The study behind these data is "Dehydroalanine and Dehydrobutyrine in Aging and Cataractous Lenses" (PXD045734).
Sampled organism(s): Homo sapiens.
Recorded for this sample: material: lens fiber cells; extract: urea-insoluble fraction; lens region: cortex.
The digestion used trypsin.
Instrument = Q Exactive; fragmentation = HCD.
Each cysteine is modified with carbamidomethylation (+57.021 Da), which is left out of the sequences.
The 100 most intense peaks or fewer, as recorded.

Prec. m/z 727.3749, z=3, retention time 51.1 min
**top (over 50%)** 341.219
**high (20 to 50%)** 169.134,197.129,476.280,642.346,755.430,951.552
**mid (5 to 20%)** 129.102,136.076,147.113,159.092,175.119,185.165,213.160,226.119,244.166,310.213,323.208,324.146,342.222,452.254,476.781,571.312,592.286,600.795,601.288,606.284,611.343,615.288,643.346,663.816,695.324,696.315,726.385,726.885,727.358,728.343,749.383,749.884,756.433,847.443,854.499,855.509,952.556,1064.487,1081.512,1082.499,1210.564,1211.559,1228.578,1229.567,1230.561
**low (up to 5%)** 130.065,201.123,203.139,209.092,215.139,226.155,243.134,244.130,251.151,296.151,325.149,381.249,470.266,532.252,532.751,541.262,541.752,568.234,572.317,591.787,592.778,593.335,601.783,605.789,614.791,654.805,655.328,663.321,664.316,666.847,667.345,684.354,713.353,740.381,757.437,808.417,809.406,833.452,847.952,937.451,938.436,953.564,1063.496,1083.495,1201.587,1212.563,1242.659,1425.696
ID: DKQ[Deamidated]WHLEGSFPVLATEPPK
Confidence: 0.90
Not ruled out: none
Modified residues: deamidation on Q3; Chemical formula: C101H150N24O30; Monoisotopic mass: 2179.0950 Da; Explained intensity: 75%; Bond coverage: 15 of 18; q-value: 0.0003; Protein match: Beta-crystallin B1 (CRYBB1, P53674); Location: 234-252; Order not fixed by the main ion series: D1-K2, Q3-H5
Peak annotations: 129.102 y1-H2O | 147.113 y1 | 159.092 imm(W) | 169.134 int(PV-CO) | 185.165 int(VL-CO) | 197.129 int(PV) | 213.160 int(VL) | 215.139 int(LE-CO) | 226.119 b2-H2O | 226.155 y2-H2O | 243.134 int(LE) | 244.130 b2 | 244.166 y2 | 251.151 int(HL) | 296.151 int(WH-CO) | 310.213 int(PVL) | 323.208 y3-H2O | 324.146 int(WH) | 341.219 y3 | 342.222 y3 isotope | 452.254 y4-H2O | 470.266 y4 | 476.280 y9++ | 476.781 y9++ isotope | 541.752 b9++ | 571.312 y5 | 572.317 y5 isotope | 593.335 y11++ | 606.284 b10-H2O++ | 611.343 int(PVLATE) | 615.288 b10++ | 642.346 y6 | 643.346 y6 isotope | 654.805 b11-H2O++ | 663.816 b11++ | 664.316 b11++ isotope | 696.315 b5 | 713.353 b12++ | 755.430 y7 | 756.433 y7 isotope | 757.437 y7 2nd isotope | 809.406 b6 | 854.499 y8 | 855.509 y8 isotope | 938.436 b7 | 951.552 y9 | 952.556 y9 isotope | 953.564 y9 2nd isotope | 1064.487 b9-H2O | 1082.499 b9 | 1083.495 b9 isotope | 1211.559 b10-H2O | 1212.563 b10-H2O isotope | 1229.567 b10 | 1230.561 b10 isotope | 1242.659 y12 | 1425.696 b12